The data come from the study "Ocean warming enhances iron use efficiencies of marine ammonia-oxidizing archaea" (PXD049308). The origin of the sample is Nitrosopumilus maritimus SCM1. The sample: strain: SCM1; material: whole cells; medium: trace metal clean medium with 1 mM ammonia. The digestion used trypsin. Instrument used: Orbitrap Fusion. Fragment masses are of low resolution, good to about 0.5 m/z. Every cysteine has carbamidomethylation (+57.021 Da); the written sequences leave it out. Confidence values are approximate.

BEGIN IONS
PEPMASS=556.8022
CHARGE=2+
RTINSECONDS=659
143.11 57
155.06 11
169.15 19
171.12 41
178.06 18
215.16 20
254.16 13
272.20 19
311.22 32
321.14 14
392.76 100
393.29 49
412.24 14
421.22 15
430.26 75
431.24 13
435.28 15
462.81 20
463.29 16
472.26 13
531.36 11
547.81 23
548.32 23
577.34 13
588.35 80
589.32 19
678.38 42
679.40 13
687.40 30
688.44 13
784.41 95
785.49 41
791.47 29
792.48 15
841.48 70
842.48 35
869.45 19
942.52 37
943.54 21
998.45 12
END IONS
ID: GLTGPVGTPGEK [0.99]
Mods: none; Formula: C48H81N13O17; Theoretical neutral mass: 1111.5873 Da; Precursor mass error: +2.3 ppm; Backbone bonds with an ion: 7 of 11; Protein match: Collagen triple helix repeat (Nmar_0682, A9A489); Protein positions: 290-301; Species: Nitrosopumilus maritimus; Order taken from the database: G1-L2, P9-K12
Labelled peaks:
143.11  a2
171.12  b2
254.16  b3-H2O
272.20  b3
311.22  b4-H2O
392.76  y8++
412.24  y4-H2O or y9-H2O++
421.22  y9++
430.26  y4
431.24  y4 13C
462.81  y10-H2O++
531.36  y5
547.81  prec-H2O++
588.35  y6
589.32  y6 13C
687.40  y7
688.44  y7 13C
784.41  y8
785.49  y8 13C
841.48  y9
842.48  y9 13C
942.52  y10
943.54  y10 13C